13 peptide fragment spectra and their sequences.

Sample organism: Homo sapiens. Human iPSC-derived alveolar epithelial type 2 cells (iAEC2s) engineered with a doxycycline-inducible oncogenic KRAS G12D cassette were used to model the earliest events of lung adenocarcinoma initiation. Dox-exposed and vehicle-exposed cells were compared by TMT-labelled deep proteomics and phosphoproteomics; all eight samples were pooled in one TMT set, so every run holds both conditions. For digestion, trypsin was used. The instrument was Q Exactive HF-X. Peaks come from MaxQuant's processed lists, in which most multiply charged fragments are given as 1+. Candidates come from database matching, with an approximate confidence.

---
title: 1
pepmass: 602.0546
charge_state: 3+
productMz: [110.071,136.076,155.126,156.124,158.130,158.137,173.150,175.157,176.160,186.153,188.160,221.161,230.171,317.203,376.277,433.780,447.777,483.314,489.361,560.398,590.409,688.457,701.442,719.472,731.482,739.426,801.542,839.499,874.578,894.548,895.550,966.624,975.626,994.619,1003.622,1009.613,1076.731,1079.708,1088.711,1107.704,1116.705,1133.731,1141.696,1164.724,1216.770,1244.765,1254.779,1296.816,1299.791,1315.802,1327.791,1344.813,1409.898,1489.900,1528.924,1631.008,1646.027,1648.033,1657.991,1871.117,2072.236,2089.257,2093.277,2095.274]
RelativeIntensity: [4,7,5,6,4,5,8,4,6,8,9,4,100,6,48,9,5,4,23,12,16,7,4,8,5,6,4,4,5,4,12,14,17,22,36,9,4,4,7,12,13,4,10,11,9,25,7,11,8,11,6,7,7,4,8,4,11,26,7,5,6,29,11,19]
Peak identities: y1 = 376.277, y2 = 489.361, y3 = 560.398, y4 = 688.457, y5 = 801.542, b4 = 874.578, b5 = 1003.622, b6 = 1116.705, b7 = 1244.765, b8 = 1315.802, a5 = 975.626, a6 = 1088.711, a7 = 1216.770, whole tag = 230.171
Candidate sequences:
  [+229.1629]-LK[+229.1629]SSELQAIK[+229.1629], 0.99
Theoretical neutral mass: 1803.1438 Da; Explained intensity: 43%; Backbone bonds with an ion: 6 of 9; Protein match: RNA-binding protein Raly (RALY, Q9UKM9); Residues: 182-191; Observed mass: 1803.142 Da

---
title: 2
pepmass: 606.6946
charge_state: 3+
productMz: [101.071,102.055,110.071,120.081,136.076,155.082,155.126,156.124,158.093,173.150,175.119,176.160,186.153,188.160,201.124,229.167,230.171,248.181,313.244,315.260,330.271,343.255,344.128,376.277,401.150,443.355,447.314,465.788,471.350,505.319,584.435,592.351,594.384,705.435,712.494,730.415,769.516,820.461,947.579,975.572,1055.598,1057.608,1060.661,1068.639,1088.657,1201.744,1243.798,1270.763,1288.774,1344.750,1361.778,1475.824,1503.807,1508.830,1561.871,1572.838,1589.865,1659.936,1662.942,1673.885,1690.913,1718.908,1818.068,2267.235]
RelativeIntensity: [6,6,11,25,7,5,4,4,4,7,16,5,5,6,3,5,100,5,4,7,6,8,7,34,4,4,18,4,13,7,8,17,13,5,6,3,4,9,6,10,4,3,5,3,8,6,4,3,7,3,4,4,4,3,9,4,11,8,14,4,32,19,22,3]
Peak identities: y1 = 175.119, b4 = 975.572, b5 = 1088.657, b6 = 1201.744, b7 = 1288.774, y1-NH3 = 158.093, b7-H2O = 1270.763, a4 = 947.579, a5 = 1060.661, parent = 1818.068, imm(Q) = 101.071, imm(E) = 102.055, whole tag = 230.171
Candidate sequences:
  [+229.1629]-MEK[+229.1629]QILSLNQR, 0.90
Theoretical neutral mass: 1817.0599 Da; Explained intensity: 33%; Backbone bonds with an ion: 5 of 10; Protein match: Nesprin-2 (SYNE2, Q8WXH0); Residues: 4042-4052; Observed mass: 1817.062 Da

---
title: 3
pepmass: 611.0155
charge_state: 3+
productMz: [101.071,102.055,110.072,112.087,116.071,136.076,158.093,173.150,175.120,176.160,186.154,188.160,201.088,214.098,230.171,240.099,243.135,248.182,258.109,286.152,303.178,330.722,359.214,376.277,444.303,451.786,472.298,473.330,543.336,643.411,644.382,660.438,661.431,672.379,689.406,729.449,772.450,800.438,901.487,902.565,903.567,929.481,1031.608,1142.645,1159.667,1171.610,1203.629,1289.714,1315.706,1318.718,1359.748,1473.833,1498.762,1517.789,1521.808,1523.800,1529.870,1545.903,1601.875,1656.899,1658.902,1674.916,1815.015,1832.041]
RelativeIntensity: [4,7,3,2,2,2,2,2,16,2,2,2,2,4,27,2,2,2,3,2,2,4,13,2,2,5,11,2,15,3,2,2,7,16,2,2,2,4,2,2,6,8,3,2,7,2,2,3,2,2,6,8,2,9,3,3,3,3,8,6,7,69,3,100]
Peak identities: y1 = 175.120, y2 = 303.178, y3 = 660.438, y3^2 = 330.722, y5 = 902.565, y5^2 = 451.786, y6 = 1031.608, y7 = 1159.667, y9 = 1359.748, b1 = 359.214, b2 = 472.298, b3 = 543.336, b4 = 672.379, b5 = 800.438, b6 = 929.481, b8 = 1171.610, y1-NH3 = 158.093, y2-NH3 = 286.152, y3-NH3 = 643.411, y4-NH3 = 772.450, y7-NH3 = 1142.645, a2 = 444.303, a4 = 644.382, a6 = 901.487, imm(Q) = 101.071, imm(E) = 102.055, imm(R-NH3) = 112.087, whole tag = 230.171
Candidate sequences:
  [+229.1629]-ELAEQELEK[+229.1629]QR, 0.99
Theoretical neutral mass: 1830.0253 Da; Explained intensity: 38%; Backbone bonds with an ion: 9 of 10; Protein match: Plectin (PLEC, Q15149); Residues: 1825-1835; Observed mass: 1830.025 Da

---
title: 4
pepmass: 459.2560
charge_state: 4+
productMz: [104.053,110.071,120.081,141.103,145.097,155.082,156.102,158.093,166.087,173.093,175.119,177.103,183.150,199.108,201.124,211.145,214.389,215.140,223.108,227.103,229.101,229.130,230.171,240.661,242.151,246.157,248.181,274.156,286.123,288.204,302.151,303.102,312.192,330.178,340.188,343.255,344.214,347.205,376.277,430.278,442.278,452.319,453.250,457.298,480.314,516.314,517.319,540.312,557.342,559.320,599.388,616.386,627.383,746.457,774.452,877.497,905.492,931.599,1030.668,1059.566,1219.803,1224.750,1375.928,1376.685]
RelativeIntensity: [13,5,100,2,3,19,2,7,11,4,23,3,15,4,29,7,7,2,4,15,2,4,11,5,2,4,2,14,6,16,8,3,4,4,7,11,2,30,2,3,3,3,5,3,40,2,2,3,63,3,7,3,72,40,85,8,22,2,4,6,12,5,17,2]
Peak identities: y1 = 175.119, y2 = 246.157, y3 = 347.205, y5 = 557.342, b1 = 343.255, b2 = 480.314, b2^2 = 240.661, b3 = 627.383, b4 = 774.452, b5 = 905.492, b5^2 = 453.250, b7 = 1059.566, y1-NH3 = 158.093, y2-NH3 = 229.130, y3-NH3 = 330.178, y4-H2O = 442.278, y5-NH3 = 540.312, a2 = 452.319, a3 = 599.388, a4 = 746.457, a5 = 877.497, internal TA-CO = 145.097, internal PG = 155.082, internal TA = 173.093, internal PL-CO = 183.150, internal PL = 211.145, internal LT = 215.140, internal MP = 229.101, internal MPG = 286.123, internal PGF = 302.151, internal PLT = 312.192, imm(M) = 104.053, imm(H) = 110.071, imm(F) = 120.081, whole tag = 230.171
Candidate sequences:
  [+229.1629]-LHFFMPGFAPLTAR, 0.99
Theoretical neutral mass: 1832.9963 Da; Explained intensity: 78%; Backbone bonds with an ion: 10 of 13; Protein match: Tubulin beta-3 chain (TUBB3, Q13509); Residues: 263-276; Observed mass: 1832.995 Da

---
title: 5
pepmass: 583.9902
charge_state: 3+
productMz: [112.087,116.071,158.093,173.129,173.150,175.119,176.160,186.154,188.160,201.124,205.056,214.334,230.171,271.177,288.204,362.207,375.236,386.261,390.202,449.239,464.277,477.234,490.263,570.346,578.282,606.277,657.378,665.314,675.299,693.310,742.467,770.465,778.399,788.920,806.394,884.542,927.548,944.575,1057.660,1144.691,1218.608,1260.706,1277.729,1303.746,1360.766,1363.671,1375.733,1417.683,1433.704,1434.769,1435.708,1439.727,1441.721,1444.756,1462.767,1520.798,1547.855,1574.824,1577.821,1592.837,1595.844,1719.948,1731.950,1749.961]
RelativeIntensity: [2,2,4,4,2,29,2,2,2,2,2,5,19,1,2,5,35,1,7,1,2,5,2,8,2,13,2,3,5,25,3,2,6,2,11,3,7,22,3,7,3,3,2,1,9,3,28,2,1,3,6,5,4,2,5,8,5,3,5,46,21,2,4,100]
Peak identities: y1 = 175.119, y2 = 288.204, y3 = 375.236, y4 = 490.263, y6 = 944.575, y7 = 1057.660, y8 = 1144.691, y10 = 1360.766, b1 = 390.202, b2 = 477.234, b3 = 606.277, b4 = 693.310, b5 = 806.394, b7 = 1260.706, b8 = 1375.733, b9 = 1462.767, y1-NH3 = 158.093, y2-NH3 = 271.177, y6-NH3 = 927.548, y6-NH3^2 = 464.277, b4-H2O = 675.299, b9-H2O = 1444.756, a1 = 362.207, a2 = 449.239, a3 = 578.282, a4 = 665.314, a5 = 778.399, a9 = 1434.769, parent = 1749.961, internal SI-CO = 173.129, internal SI = 201.124, internal PK[+229.1629]D = 570.346, internal PK[+229.1629]DS = 657.378, internal PK[+229.1629]DSL = 770.465, imm(R-NH3) = 112.087, whole tag = 230.171
Candidate sequences:
  [+229.1629]-C[+57.0215]SESIPK[+229.1629]DSLR, 0.99
Theoretical neutral mass: 1748.9497 Da; Explained intensity: 72%; Backbone bonds with an ion: 9 of 10; Protein match: Poly [ADP-ribose] polymerase 1 (PARP1, P09874); Residues: 24-34; Observed mass: 1748.949 Da

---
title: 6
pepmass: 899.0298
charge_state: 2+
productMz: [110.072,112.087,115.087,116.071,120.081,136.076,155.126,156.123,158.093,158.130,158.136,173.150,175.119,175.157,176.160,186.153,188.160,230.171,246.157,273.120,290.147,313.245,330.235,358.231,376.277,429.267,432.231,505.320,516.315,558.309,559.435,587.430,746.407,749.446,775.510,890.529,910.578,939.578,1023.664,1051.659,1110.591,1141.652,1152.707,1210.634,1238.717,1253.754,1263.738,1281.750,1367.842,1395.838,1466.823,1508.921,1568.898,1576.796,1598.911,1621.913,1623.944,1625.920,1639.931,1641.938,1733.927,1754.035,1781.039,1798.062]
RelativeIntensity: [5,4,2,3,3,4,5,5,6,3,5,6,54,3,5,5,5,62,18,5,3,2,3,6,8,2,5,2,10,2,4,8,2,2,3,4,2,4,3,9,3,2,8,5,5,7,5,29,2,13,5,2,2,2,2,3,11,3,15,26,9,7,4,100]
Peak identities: y1 = 175.119, y2 = 290.147, y4 = 516.315, y6 = 746.407, y10 = 1210.634, b1 = 587.430, b3 = 775.510, b5 = 1051.659, b6 = 1152.707, b7 = 1281.750, y1-NH3 = 158.093, y2-NH3 = 273.120, b7-H2O = 1263.738, a1 = 559.435, a5 = 1023.664, a7 = 1253.754, imm(R-NH3) = 112.087, imm(Y) = 136.076, whole tag = 230.171
Candidate sequences:
  [+229.1629]-K[+229.1629]TSYLTELIDR, 0.99
Theoretical neutral mass: 1796.0449 Da; Explained intensity: 41%; Backbone bonds with an ion: 7 of 10; Observed mass: 1796.045 Da

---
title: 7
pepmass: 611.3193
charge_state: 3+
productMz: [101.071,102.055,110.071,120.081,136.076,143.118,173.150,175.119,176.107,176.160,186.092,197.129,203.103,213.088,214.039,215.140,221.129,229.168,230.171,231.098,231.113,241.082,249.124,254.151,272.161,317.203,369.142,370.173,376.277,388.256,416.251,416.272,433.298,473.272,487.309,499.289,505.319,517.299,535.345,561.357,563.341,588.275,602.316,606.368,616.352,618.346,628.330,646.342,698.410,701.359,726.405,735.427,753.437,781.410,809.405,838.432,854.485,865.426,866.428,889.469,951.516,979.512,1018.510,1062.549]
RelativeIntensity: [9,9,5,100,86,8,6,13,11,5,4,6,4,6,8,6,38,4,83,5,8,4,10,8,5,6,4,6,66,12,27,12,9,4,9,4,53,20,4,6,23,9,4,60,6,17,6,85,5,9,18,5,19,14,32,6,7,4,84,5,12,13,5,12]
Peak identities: y1 = 376.277, y2 = 505.319, y5 = 838.432, y6 = 951.516, b3 = 606.368, y2-H2O = 487.309, imm(E) = 102.055, imm(Y) = 136.076
Candidate sequences:
  [+229.1629]-YRGMGSLDAM[+15.9949]EK[+229.1629], 0.90
Theoretical neutral mass: 1830.9374 Da; Explained intensity: 26%; Backbone bonds with an ion: 5 of 11; Protein match: Inosine-5'-monophosphate dehydrogenase 1 (IMPDH1, P20839); Residues: 411-422; Observed mass: 1830.936 Da

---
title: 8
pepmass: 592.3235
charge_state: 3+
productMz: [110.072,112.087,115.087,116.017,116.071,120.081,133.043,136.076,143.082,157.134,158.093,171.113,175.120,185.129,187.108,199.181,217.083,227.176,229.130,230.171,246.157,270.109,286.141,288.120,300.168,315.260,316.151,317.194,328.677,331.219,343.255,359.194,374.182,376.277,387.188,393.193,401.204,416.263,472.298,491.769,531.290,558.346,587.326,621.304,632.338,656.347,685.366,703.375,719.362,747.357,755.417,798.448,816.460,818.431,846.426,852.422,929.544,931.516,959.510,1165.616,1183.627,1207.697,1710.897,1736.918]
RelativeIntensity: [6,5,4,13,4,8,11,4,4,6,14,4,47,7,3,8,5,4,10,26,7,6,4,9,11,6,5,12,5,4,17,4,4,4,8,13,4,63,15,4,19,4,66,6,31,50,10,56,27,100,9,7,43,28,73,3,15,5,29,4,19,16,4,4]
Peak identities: y1 = 175.120, y2 = 246.157, y3 = 317.194, y4 = 416.263, y5 = 531.290, y6 = 632.338, y7 = 703.375, y8 = 816.460, y9 = 929.544, b1 = 343.255, b2 = 472.298, b3 = 587.326, b4 = 747.357, b5 = 846.426, b6 = 959.510, y1-NH3 = 158.093, y2-NH3 = 229.130, y3-NH3 = 300.168, y7-H2O = 685.366, y8-H2O = 798.448, a1 = 315.260, a4 = 719.362, a5 = 818.431, a6 = 931.516, internal AA-CO = 115.087, internal AA = 143.082, internal LA-CO = 157.134, internal VA = 171.113, internal LA = 185.129, internal LL-CO = 199.181, internal TD = 217.083, internal LL = 227.176, internal ATD-H2O = 270.109, internal DVA = 286.141, internal ATD = 288.120, internal TDV = 316.151, internal ATDV = 387.188, internal LATD = 401.204, imm(R-NH3) = 112.087, imm(C(cam)) = 133.043, whole tag = 230.171
Candidate sequences:
  [+229.1629]-LEDC[+57.0215]VLLATDVAAR, 0.99
Theoretical neutral mass: 1773.9498 Da; Explained intensity: 81%; Backbone bonds with an ion: 13 of 13; Protein match: ATP-dependent RNA helicase DDX24 (DDX24, Q9GZR7); Residues: 636-649; Observed mass: 1773.949 Da

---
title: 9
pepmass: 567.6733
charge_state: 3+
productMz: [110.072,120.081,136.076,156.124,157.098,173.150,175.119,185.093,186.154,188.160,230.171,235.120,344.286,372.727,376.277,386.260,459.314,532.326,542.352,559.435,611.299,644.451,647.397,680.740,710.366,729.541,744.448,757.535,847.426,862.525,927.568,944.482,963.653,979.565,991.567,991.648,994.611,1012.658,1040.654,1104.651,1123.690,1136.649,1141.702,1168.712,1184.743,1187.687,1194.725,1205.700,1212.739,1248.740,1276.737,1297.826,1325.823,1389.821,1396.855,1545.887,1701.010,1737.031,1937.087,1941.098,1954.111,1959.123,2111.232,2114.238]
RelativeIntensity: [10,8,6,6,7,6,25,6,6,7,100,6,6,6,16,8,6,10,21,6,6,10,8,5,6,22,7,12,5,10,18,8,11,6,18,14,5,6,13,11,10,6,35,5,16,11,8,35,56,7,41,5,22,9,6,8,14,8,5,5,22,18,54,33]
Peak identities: y1 = 175.119, y4 = 611.299, y5 = 710.366, y6 = 847.426, y7 = 944.482, b2 = 644.451, b3 = 757.535, b5 = 991.648, a1 = 559.435, a3 = 729.541, a5 = 963.653, parent = 1701.010, imm(H) = 110.072, imm(Y) = 136.076, whole tag = 230.171
Candidate sequences:
  [+229.1629]-K[+229.1629]GLPHVIYC[+57.0215]R, 0.90
Theoretical neutral mass: 1699.9962 Da; Explained intensity: 28%; Backbone bonds with an ion: 6 of 9; Observed mass: 1699.998 Da

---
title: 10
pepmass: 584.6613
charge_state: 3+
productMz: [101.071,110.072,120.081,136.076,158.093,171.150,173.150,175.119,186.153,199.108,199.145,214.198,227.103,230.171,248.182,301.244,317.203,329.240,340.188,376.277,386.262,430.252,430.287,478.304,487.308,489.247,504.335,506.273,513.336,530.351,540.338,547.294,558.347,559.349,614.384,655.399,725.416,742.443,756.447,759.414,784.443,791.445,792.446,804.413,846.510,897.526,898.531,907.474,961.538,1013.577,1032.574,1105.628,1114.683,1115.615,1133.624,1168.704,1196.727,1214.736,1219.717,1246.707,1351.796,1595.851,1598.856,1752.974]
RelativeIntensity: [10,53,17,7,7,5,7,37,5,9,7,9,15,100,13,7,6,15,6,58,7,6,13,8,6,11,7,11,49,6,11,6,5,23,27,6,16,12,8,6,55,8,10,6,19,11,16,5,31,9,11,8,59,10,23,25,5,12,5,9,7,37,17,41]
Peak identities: y1 = 175.119, y4 = 506.273, y7 = 791.445, b1 = 317.203, b4 = 846.510, b5 = 961.538, b6 = 1032.574, b7 = 1133.624, b8 = 1246.707, y1-NH3 = 158.093, y4-NH3 = 489.247, b7-H2O = 1115.615, a7 = 1105.628, imm(F) = 120.081, whole tag = 230.171
Candidate sequences:
  [+229.1629]-SK[+229.1629]GDDATLPSFR, 0.99
Theoretical neutral mass: 1750.9619 Da; Explained intensity: 29%; Backbone bonds with an ion: 7 of 11; Protein match: Rho GTPase-activating protein 18 (ARHGAP18, Q8N392); Residues: 254-265; Observed mass: 1750.962 Da

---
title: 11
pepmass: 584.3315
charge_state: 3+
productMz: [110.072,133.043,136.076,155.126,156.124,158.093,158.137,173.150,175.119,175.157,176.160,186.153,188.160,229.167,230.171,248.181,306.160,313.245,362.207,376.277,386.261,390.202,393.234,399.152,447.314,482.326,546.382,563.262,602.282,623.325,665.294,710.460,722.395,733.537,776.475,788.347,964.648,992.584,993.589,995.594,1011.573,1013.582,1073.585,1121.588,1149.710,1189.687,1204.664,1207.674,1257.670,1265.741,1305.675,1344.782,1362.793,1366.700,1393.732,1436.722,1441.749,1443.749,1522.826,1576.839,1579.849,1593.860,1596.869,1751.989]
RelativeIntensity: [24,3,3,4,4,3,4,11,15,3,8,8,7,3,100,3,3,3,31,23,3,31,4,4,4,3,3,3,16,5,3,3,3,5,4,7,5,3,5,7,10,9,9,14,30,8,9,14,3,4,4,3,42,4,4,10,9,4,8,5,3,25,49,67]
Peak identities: y1 = 376.277, y2 = 733.537, y4^2 = 482.326, y6 = 1149.710, b1 = 390.202, b3 = 602.282, b5 = 788.347, a1 = 362.207, internal PDGE = 399.152, imm(C(cam)) = 133.043, whole tag = 230.171
Candidate sequences:
  [+229.1629]-C[+57.0215]PDGEVMK[+229.1629]K[+229.1629], 0.99
Theoretical neutral mass: 1749.9726 Da; Explained intensity: 35%; Backbone bonds with an ion: 5 of 8; Protein match: CCN family member 2 (CCN2, P29279); Residues: 307-315; Observed mass: 1749.973 Da

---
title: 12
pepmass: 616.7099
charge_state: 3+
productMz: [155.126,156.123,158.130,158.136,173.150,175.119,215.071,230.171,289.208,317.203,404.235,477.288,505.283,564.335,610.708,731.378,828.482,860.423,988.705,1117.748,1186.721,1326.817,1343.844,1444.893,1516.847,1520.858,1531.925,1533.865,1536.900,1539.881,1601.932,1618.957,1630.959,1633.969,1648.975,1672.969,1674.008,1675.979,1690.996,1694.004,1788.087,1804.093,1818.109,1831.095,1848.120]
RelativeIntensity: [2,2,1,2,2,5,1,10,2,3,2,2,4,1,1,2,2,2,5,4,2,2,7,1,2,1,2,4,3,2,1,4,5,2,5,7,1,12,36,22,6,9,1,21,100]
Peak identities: y1 = 175.119, y4 = 988.705, y5 = 1117.748, y7 = 1343.844, y8 = 1444.893, y9 = 1531.925, b1 = 317.203, b2 = 404.235, b3 = 505.283, b5 = 731.378, b6 = 860.423, b9 = 1674.008, y7-NH3 = 1326.817, a1 = 289.208, a3 = 477.288, parent-H2O^3 = 610.708, parent = 1848.120, whole tag = 230.171
Candidate sequences:
  [+229.1629]-SSTPEEVK[+229.1629]K[+229.1629]R, 0.90
Theoretical neutral mass: 1847.1085 Da; Explained intensity: 50%; Backbone bonds with an ion: 6 of 9; Protein match: Cofilin-1 (CFL1, P23528); Residues: 23-32; Observed mass: 1847.108 Da

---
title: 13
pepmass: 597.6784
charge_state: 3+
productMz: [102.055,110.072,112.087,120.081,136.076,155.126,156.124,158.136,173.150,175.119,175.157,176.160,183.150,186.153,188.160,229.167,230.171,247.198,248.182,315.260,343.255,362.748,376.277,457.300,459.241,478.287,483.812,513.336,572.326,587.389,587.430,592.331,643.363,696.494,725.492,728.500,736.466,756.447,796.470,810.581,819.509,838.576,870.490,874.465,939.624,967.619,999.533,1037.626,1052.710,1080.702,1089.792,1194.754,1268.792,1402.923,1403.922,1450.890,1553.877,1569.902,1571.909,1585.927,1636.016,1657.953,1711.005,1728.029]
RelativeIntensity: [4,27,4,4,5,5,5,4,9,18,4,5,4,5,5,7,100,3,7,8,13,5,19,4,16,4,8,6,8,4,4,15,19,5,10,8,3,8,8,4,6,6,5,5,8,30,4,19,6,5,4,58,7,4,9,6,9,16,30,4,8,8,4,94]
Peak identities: y1 = 175.119, b2 = 459.241, b3 = 572.326, b4 = 643.363, b5 = 756.447, b6 = 870.490, b7 = 999.533, y4-CH4SO = 728.500, y9-CH4SO = 1268.792, imm(E) = 102.055, imm(R-NH3) = 112.087, whole tag = 230.171
Candidate sequences:
  [+229.1629]-NDIAINELM[+15.9949]K[+229.1629]R, 0.90
Theoretical neutral mass: 1790.0126 Da; Explained intensity: 26%; Backbone bonds with an ion: 7 of 10; Protein match: 26S proteasome non-ATPase regulatory subunit 7 (PSMD7, P51665); Residues: 104-114; Observed mass: 1790.013 Da